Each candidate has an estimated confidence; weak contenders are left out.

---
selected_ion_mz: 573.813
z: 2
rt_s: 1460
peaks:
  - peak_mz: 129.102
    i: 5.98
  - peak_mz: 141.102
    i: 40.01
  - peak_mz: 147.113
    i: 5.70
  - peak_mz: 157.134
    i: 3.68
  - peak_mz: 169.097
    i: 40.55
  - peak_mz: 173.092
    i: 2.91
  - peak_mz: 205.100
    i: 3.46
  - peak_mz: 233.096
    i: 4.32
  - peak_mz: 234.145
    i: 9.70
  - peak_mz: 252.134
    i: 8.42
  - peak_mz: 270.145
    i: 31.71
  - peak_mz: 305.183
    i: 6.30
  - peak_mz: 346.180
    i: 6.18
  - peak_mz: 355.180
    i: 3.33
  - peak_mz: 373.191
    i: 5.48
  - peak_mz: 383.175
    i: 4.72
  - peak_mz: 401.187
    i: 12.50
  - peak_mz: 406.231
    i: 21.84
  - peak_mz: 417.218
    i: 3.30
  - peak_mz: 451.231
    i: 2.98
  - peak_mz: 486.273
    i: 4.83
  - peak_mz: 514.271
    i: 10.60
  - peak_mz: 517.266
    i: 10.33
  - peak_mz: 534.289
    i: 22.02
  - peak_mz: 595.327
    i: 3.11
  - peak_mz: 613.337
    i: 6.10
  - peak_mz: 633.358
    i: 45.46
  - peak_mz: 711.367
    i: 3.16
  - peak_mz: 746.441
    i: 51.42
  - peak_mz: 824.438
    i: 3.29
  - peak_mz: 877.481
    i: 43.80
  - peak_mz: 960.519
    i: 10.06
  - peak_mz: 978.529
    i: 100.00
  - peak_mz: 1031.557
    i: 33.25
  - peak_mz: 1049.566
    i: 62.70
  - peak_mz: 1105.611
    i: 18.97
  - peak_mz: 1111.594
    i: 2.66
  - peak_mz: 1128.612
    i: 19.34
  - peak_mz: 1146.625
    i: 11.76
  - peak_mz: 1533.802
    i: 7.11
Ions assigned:
m/z 147.113: y1+
m/z 234.145: y2+
m/z 305.183: y3+
m/z 406.231: y4+
m/z 534.289: y5+
m/z 633.358: y6+
m/z 746.441: y7+
m/z 877.481: y8+
m/z 978.529: y9+
m/z 1049.566: y10+
m/z 169.097: b2+
m/z 270.145: b3+
m/z 401.187: b4+
m/z 514.271: b5+
m/z 613.337: b6+
m/z 129.102: y1-H2O+
m/z 517.266: y5-NH3+
m/z 960.519: y9-H2O+
m/z 1031.557: y10-H2O+
m/z 252.134: b3-H2O+
m/z 383.175: b4-H2O+
m/z 595.327: b6-H2O+
m/z 824.438: b8-H2O+
m/z 141.102: a2+
m/z 373.191: a4+
m/z 486.273: a5+
m/z 1146.625: precursor+
m/z 173.092: int(AT)
m/z 205.100: int(TM-CO)
m/z 233.096: int(TM)
m/z 346.180: int(TML)
m/z 417.218: int(ATML)
First choice: PATMLVQTASK [0.99]
Modifications: none
Formula: C49H87N13O16S
Calculated monoisotopic mass: 1145.6114 Da
Backbone bonds with an ion: 10 of 10
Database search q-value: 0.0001
Neutral mass: 1145.611 Da
Residues whose order the peaks leave open: none

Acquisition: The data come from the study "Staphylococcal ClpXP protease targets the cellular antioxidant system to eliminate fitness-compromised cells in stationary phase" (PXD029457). The biological source of the sample is Staphylococcus aureus. The study asks how Staphylococcus aureus maintains population fitness in stationary phase after growth with excess glucose, proposing that acetate-induced protein damage triggers ClpXP-dependent cell death by degrading antioxidant capacity. Proteomes of a clpP mutant and wild type were compared in stationary phase, with three biological replicates per group. The proteins underwent trypsin digestion. MS/MS acquired on Orbitrap Fusion Lumos.